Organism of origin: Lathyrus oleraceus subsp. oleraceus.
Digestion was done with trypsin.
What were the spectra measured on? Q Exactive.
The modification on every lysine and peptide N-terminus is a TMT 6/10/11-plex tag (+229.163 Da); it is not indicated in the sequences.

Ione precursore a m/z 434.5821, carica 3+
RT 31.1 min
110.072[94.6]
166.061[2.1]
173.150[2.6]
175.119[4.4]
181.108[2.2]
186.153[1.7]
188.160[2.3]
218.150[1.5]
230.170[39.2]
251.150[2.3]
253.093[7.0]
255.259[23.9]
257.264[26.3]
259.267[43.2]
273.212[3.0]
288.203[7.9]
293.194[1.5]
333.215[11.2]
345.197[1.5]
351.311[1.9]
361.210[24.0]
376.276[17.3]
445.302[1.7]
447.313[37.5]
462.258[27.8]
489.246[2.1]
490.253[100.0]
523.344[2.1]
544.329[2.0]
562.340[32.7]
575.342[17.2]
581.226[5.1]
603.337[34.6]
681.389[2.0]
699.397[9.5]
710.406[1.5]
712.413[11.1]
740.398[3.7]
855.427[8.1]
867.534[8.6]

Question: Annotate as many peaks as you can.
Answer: 376.276 (y1 +K), 447.313 (y2 +A), 562.340 (y3 +D), 699.397 (y4 +H), 361.210 (b1 +M), 490.253 (b2 +E), 603.337 (b3 +L), 740.398 (b4 +H), 855.427 (b5 +D), 544.329 (y3-H2O), 681.389 (y4-H2O), 333.215 (a1), 462.258 (a2), 575.342 (a3), 251.150 (int. LH), 253.093 (int. HD), 110.072 (immonium H), 230.170 (cleaved tag)

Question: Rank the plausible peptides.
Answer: MELHDAK
Posterior probability: 99%

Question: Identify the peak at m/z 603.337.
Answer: m/z 603.337 is b3: the first 3 residues (MEL), charge 1+.

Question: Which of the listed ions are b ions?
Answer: b1, b2, b3, b4 and b5.